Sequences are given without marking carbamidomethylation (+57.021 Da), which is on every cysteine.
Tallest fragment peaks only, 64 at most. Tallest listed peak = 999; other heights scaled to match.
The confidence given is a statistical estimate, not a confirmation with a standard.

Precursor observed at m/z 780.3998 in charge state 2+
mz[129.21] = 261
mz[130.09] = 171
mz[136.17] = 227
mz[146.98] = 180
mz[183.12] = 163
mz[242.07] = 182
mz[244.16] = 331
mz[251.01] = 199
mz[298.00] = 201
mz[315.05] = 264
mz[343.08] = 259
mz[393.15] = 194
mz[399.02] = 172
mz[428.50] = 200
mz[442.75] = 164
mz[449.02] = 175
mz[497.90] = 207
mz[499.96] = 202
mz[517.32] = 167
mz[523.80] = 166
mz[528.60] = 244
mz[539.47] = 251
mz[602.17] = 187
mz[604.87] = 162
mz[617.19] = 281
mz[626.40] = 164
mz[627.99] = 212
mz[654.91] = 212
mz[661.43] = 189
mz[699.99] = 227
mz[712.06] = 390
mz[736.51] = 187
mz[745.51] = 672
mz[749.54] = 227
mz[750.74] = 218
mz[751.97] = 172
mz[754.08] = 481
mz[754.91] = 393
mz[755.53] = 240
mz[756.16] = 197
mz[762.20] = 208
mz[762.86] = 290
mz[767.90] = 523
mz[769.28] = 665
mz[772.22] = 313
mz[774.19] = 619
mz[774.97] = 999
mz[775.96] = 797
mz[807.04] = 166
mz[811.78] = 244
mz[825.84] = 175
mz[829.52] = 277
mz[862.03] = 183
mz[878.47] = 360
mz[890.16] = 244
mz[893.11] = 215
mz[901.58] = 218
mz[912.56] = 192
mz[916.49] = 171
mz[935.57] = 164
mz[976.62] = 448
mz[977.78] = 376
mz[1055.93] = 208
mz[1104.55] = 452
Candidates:
#1 AGDVLKFFDWAYK (almost certain, 98%)
Monoisotopic mass: 1558.7820 Da | Precursor error: +1.9 ppm | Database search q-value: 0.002 | Observed mass: 1558.785 Da | Stretches of unproven order: A1-G2, D9-Y12
Peak identities:
b2 129.21
immonium Y 136.17
y1 146.98
b3 244.16
b4 343.08
y6 829.52
b8 878.47
y7 976.62
y8 1104.55

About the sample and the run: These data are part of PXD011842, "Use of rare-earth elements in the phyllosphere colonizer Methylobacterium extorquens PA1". Sample: Methylorubrum extorquens PA1. Experimental condition: strain: PA1; material: bacterial cells; setting: in planta (Arabidopsis thaliana phyllosphere). Digestion was done with trypsin. Peptides were fragmented with HCD and the spectra were recorded on Orbitrap Fusion. Fragment masses are of low resolution, good to about 0.5 m/z.